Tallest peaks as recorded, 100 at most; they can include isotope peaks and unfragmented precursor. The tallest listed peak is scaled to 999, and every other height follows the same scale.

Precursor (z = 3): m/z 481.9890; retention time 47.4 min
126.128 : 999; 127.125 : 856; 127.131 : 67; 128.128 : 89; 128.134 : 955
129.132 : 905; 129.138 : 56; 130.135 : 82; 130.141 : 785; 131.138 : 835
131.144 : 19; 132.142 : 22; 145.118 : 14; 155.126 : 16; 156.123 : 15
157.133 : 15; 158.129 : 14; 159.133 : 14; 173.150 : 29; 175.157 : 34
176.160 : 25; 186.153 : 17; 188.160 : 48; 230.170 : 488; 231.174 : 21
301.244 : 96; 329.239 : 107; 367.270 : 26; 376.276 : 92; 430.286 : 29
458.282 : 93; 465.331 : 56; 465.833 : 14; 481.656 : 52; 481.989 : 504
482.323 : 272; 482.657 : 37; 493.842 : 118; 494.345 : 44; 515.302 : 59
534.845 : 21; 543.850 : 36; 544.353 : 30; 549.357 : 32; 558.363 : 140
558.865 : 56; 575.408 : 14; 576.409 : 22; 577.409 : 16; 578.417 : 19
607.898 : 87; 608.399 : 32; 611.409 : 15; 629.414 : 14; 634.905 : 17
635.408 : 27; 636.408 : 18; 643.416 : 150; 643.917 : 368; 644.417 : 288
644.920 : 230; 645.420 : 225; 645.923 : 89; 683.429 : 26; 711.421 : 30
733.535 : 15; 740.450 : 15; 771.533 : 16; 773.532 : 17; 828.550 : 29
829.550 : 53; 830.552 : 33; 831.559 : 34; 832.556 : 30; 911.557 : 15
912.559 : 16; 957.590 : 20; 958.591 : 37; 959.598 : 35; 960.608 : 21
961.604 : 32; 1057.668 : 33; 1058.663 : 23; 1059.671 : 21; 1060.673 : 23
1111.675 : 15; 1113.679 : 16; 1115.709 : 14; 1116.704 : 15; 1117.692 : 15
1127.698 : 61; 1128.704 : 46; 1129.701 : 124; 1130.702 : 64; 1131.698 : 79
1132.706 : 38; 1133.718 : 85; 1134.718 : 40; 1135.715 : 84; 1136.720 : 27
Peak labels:
| m/z | ion |
|---|---|
| 376.28 | y1 |
| 733.54 | y2 |
| 367.27 | y2^2 |
| 465.33 | y4^2 |
| 493.84 | y5^2 |
| 558.36 | y6^2 |
| 329.24 | b1 |
| 458.28 | b2 |
| 515.30 | b3 |
| 711.42 | b5 |
| 534.85 | b6^2 |
| 549.36 | y6-18^2 |
| 301.24 | a1 |
| 430.29 | a2 |
| 683.43 | a5 |
| 481.99 | precursor^3 |
| 611.41 | GPVK[TMT6plex] internal |
| 230.17 | tag ion |
| 126.13 | reporter |
| 127.13 | reporter |
| 127.13 | reporter |
| 128.13 | reporter |
| 128.13 | reporter |
| 129.13 | reporter |
| 129.14 | reporter |
| 130.14 | reporter |
| 130.14 | reporter |
| 131.14 | reporter |
| 131.14 | reporter |
| 132.14 | reporter isotope |
| 231.17 | tag ion isotope |
| 465.83 | y4^2 isotope |
| 482.32 | precursor^3 isotope |
| 482.66 | precursor^3 2nd isotope |
| 494.35 | y5^2 isotope |
| 558.87 | y6^2 isotope |
Hits:
1) [TMT6plex]-VEGPVK[TMT6plex]K[TMT6plex] - 98%
Elemental formula: C58[13C]12H121N12[15N]3O16; Theoretical neutral mass: 1442.9429 Da; Error: +1.5 ppm; Share of listed intensity explained: 72%; Bonds covered: 5 of 6; Protein: Pyridoxine-5'-phosphate oxidase (PNPO, Q9NVS9); Location: 142-148; Precursor neutral mass: 1442.945 Da; Order not shown by the fragments: P4-V5

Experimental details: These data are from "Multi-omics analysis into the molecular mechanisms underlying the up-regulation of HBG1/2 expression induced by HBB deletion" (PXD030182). In terms of species, the sample is from Homo sapiens. The study asks how homozygous knockout of HBB in the human erythroid progenitor cell line HUDEP2 leads to up-regulation of HBG1/2 (fetal globin). Wild-type and HBB-knockout cells (three biological replicates each) were compared by ATAC-seq, RNA-seq, TMT-labelled proteomics and TiO2-enriched phosphoproteomics. Conditions of this sample: strain: HUDEP2; material: cells; mixed conditions: wild type and HBB knockout. The digest was prepared with trypsin. The peptide ions were fragmented by HCD; the mass spectrometer was LTQ Orbitrap.